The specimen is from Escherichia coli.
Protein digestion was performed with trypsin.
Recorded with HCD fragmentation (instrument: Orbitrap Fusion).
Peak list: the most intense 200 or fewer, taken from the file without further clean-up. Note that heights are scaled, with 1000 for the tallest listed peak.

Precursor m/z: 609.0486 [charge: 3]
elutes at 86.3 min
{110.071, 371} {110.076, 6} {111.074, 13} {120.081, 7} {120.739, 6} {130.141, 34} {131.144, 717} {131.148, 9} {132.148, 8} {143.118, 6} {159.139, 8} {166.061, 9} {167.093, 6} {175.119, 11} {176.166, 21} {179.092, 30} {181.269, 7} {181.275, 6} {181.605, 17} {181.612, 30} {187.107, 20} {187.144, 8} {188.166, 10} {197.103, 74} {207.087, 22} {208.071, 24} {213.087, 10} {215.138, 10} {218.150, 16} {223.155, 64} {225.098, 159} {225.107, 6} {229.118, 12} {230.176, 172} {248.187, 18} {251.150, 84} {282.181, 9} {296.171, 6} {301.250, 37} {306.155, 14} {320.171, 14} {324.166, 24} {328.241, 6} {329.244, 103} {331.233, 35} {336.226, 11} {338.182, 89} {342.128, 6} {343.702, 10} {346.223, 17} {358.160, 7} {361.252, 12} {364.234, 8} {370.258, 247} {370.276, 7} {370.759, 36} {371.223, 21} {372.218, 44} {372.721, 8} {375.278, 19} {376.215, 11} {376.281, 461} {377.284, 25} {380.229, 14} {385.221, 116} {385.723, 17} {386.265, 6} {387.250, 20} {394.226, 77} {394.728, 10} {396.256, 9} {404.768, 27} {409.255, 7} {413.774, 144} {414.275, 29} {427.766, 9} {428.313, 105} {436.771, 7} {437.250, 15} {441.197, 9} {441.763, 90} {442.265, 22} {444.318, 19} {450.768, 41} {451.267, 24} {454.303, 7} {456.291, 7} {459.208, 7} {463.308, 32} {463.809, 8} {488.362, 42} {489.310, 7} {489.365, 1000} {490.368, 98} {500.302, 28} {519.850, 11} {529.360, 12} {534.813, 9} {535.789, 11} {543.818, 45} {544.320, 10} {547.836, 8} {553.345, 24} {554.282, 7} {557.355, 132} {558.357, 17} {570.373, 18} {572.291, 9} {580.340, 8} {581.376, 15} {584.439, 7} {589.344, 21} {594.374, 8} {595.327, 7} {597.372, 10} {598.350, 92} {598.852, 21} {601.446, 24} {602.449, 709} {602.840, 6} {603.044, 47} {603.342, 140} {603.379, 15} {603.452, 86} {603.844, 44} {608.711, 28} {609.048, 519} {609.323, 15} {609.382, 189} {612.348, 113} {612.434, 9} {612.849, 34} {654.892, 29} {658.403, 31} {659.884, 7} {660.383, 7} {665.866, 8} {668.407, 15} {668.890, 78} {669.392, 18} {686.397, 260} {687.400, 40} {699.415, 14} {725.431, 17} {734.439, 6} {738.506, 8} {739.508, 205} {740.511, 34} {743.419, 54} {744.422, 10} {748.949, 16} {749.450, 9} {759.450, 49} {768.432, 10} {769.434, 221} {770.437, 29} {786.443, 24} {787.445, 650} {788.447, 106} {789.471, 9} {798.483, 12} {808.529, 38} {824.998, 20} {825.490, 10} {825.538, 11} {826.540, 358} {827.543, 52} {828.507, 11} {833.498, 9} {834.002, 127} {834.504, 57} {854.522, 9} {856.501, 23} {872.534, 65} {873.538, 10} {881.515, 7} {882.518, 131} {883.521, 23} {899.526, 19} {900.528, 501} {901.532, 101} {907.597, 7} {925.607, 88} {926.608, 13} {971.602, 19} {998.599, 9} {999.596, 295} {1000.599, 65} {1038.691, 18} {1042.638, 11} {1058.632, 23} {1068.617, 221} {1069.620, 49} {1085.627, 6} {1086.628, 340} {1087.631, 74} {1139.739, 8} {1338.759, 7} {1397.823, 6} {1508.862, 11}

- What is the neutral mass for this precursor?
  By the relation M = (m/z − 1.00728) × 3, M is 1824.124 Da.

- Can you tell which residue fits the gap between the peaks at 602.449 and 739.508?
  A gap of 137.059 fits histidine (H), residue mass 137.059.

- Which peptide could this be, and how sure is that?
  [TMT6plex]-VVEETLVSHLLK[TMT6plex] 99%

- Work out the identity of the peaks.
  110.07 -> imm. H, 111.07 -> imm. H 13C, 130.14 -> tag reporter, 131.14 -> tag reporter, 131.15 -> tag reporter, 132.15 -> tag reporter 13C, 187.11 -> int(VS), 187.14 -> int(TL-28), 197.10 -> int(SH-28), 207.09 -> int(SH-18), 215.14 -> int(TL), 223.16 -> int(HL-28), 225.10 -> int(SH), 229.12 -> int(VE), 251.15 -> int(HL), 301.25 -> a1, 306.16 -> int(VSH-18), 320.17 -> int(SHL-18), 324.17 -> int(VSH), 329.24 -> b1, 338.18 -> int(SHL), 358.16 -> int(VEE), 364.23 -> int(HLL), 370.26 -> y4^2+, 370.76 -> y4^2+ 13C, 376.28 -> y1, 377.28 -> y1 13C, 404.77 -> y5-18^2+, 413.77 -> y5^2+, 414.28 -> y5^2+ 13C, 428.31 -> b2, 437.25 -> int(LVSH), 451.27 -> int(SHLL), 454.30 -> y6-18^2+, 459.21 -> int(VEET), 463.31 -> y6^2+, 463.81 -> y6^2+ 13C, 489.37 -> y2, 490.37 -> y2 13C, 519.85 -> y7^2+, 529.36 -> a3, 557.36 -> b3, 558.36 -> b3 13C, 570.37 -> y8^2+, 584.44 -> y3-18, 602.45 -> y3, 603.04 -> prec-18^3+, 603.34 -> b9-18^2+, 603.38 -> prec-18^3+ 13C, 603.84 -> b9-18^2+ 13C, 609.05 -> prec^3+, 609.38 -> prec^3+ 13C, 612.35 -> b9^2+, 612.85 -> b9^2+ 13C, 658.40 -> a4, 659.88 -> b10-18^2+, 660.38 -> b10-18^2+ 13C, 668.89 -> b10^2+, 669.39 -> b10^2+ 13C, 686.40 -> b4, 687.40 -> b4 13C, 699.42 -> y10^2+, 725.43 -> b11^2+, 739.51 -> y4, 740.51 -> y4 13C, 748.95 -> y11^2+, 749.45 -> y11^2+ 13C, 759.45 -> a5, 769.43 -> b5-18, 770.44 -> b5-18 13C, 787.45 -> b5, 788.45 -> b5 13C, 808.53 -> y5-18, 826.54 -> y5, 827.54 -> y5 13C, 872.53 -> a6, 873.54 -> a6 13C, 882.52 -> b6-18, 883.52 -> b6-18 13C, 900.53 -> b6, 901.53 -> b6 13C, 907.60 -> y6-18, 925.61 -> y6, 926.61 -> y6 13C, 971.60 -> a7, 999.60 -> b7, 1000.60 -> b7 13C, 1038.69 -> y7, 1058.63 -> a8, 1068.62 -> b8-18, 1069.62 -> b8-18 13C, 1086.63 -> b8, 1087.63 -> b8 13C, 1139.74 -> y8, 1397.82 -> y10

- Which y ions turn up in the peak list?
  y1, y2, y3, y4, y5, y6, y7, y8, y10 and y11.

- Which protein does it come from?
  NADPH-dependent 7-cyano-7-deazaguanine reductase (queF, Q8X6S9), residues 176 to 187.

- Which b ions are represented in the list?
  b1, b2, b3, b4, b5, b6, b7, b8, b9, b10 and b11.

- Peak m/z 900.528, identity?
  The ion b6 accounts for m/z 900.528: the first 6 residues (VVEETL), charge 1+.